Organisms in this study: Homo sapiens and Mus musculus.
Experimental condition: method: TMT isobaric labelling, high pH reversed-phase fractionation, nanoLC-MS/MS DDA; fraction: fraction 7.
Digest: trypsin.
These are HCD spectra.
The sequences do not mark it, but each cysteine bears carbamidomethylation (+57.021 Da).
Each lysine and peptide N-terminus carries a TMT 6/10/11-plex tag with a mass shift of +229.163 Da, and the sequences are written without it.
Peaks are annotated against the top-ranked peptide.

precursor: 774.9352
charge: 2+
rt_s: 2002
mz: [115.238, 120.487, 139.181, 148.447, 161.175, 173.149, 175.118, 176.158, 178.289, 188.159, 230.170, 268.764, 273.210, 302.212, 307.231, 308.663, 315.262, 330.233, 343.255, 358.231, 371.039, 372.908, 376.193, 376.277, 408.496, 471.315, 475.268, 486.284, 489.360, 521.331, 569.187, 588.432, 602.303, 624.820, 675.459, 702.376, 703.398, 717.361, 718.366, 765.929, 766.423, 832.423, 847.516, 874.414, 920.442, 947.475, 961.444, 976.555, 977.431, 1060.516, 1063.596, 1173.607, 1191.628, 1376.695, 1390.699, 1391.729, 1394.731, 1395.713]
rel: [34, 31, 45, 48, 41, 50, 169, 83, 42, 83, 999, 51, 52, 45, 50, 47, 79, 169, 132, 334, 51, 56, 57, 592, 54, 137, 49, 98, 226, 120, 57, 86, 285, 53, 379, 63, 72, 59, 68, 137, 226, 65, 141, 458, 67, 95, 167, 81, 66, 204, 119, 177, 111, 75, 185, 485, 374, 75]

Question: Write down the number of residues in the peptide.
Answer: Residue count: 10.

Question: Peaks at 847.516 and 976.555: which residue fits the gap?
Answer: That is a gap of 129.039, so it matches glutamate (E) (residue mass 129.043).

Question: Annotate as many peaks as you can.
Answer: 376.277 y1 +K, 489.360 y2 +I, 588.432 y3 +V, 675.459 y4 +S, 847.516 y6 +GD, 976.555 y7 +E, 1063.596 y8 +S, 1191.628 y9 +Q, 358.231 b1 +Q, 486.284 b2 +Q, 874.414 b6, 961.444 b7 +S, 1060.516 b8 +V, 1173.607 b9 +I, 330.233 a1, 765.929 p-H2O²⁺, 766.423 p-NH3²⁺, 230.170 whole tag

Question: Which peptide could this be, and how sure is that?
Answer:
1. QQSEGDSVIK: 99%

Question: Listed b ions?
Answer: b1, b2, b6, b7, b8 and b9.